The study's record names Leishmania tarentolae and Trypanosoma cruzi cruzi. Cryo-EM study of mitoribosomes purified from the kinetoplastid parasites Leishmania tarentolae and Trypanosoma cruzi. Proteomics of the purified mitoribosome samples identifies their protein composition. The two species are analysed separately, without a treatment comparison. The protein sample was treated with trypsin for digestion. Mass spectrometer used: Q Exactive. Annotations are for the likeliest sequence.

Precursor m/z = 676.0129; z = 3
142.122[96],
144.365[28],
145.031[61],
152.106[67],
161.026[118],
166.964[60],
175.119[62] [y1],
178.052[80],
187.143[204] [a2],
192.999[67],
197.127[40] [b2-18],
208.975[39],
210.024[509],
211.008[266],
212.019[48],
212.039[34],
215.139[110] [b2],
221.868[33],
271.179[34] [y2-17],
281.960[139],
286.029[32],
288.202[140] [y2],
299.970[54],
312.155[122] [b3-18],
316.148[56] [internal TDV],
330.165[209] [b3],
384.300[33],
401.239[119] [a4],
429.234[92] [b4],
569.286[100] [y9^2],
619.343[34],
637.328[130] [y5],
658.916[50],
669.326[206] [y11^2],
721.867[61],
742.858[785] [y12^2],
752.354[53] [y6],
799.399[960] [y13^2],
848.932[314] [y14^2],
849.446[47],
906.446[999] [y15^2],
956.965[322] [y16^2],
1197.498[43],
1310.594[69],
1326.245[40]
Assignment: LTDVIFAETQRDGYELR (99%)
Mods: none
Theoretical neutral mass: 2025.0167 Da
Bonds covered: 11 of 16
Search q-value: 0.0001
Precursor neutral mass: 2025.017 Da
Order not shown by the fragments: A7-E8, T9-R11, G13-E15